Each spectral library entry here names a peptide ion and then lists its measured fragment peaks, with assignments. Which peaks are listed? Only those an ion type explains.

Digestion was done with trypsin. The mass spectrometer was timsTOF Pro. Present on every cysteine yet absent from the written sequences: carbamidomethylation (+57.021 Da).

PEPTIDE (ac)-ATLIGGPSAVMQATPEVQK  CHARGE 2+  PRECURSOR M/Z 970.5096
215.098;34 = b2
275.173;67 = y2
300.191;60 = a3
310.174;391 = b3-H2O
328.184;489 = b3
374.241;39 = y3
441.269;283 = b4
454.229;34 = internal PEVQ
498.291;342 = b5
503.282;27 = y4
555.314;126 = b6
582.320;73 = y5-H2O
600.333;999 = y5
693.354;152 = y13++
701.379;497 = y6
713.358;33 = y14-NH3++
721.388;188 = b8-H2O
772.414;220 = y7
792.423;153 = b9-H2O
798.417;48 = y16-NH3++
810.434;55 = b9
883.448;79 = y8-NH3
891.486;37 = b10-H2O
900.476;165 = y8
909.504;216 = b10
1031.514;254 = y9
1130.584;207 = y10
1201.627;64 = y11
1385.706;213 = y13
1442.721;249 = y14
1499.751;271 = y15
1612.830;219 = y16
1725.915;95 = y17
Confidence: secure, 99%

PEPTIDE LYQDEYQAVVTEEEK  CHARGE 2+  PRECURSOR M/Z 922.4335
249.157;103 = a2
277.154;81 = b2
292.128;34 = internal YQ
360.139;40 = internal TEE
377.220;39 = a3
387.186;40 = y3-H2O
405.208;167 = b3
407.154;61 = internal YQD
408.141;39 = internal DEY
516.232;62 = y4-H2O
520.240;196 = b4
534.240;210 = y4
536.196;104 = internal YQDE
621.287;115 = a5
631.272;81 = b5-H2O
635.286;832 = y5
649.280;215 = b5
716.343;34 = y6-H2O
734.354;851 = y6
794.333;43 = b6-H2O
812.344;249 = b6
833.425;408 = y7
865.890;98 = y14++
904.458;591 = y8
913.418;155 = prec-H2O++
940.403;166 = b7
1011.440;175 = b8
1015.492;97 = y9-NH3
1032.521;445 = y9
1110.507;159 = b9
1195.584;360 = y10
1209.577;98 = b10
1324.625;108 = y11
1439.658;148 = b12
1549.697;377 = y13-H2O
1567.707;890 = y13
1712.752;73 = y14-H2O
1730.776;226 = y14
1843.855;999 = prec
Confidence: secure, 99%

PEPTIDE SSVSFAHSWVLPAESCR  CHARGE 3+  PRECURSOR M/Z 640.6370
405.153;24 = y3-NH3
422.178;39 = y3
551.221;97 = y4
579.287;32 = b6
622.260;200 = y5
716.323;85 = b7
719.311;999 = y6
803.368;32 = b8
823.890;46 = y14++
931.463;34 = y8
989.447;177 = b9
1088.510;189 = b10
1201.602;37 = b11
1202.605;49 = b11 isotope
Confidence: secure, 99%